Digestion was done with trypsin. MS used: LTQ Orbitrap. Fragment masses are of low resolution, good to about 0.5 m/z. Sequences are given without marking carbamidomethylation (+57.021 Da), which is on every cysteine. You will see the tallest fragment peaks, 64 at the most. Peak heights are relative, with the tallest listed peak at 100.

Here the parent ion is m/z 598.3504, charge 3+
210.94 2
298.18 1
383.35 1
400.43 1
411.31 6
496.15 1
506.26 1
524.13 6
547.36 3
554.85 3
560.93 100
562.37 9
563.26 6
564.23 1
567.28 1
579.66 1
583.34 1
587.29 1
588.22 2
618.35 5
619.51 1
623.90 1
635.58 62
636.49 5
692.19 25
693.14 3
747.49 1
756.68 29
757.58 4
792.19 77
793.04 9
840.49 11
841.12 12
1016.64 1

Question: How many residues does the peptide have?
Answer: The peptide has 16 residues.

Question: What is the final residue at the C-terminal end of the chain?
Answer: It is arginine (R).

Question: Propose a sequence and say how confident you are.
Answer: LPAEIPRPSTIAFQPR (secure, 99%)

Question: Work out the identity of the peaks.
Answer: 411.31 = b4 | 524.13 = b5 | 547.36 = y4 | 560.93 = y15^3 | 618.35 = y5 | 619.51 = y5 M+1 | 635.58 = y11^2 | 692.19 = y12^2 | 756.68 = y13^2 | 792.19 = y14^2 | 840.49 = y15^2

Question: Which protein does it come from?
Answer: Uncharacterized protein (OsJ_04758, B9EWG1), residues 65 to 80 (not unique: other genes encoding it, 1).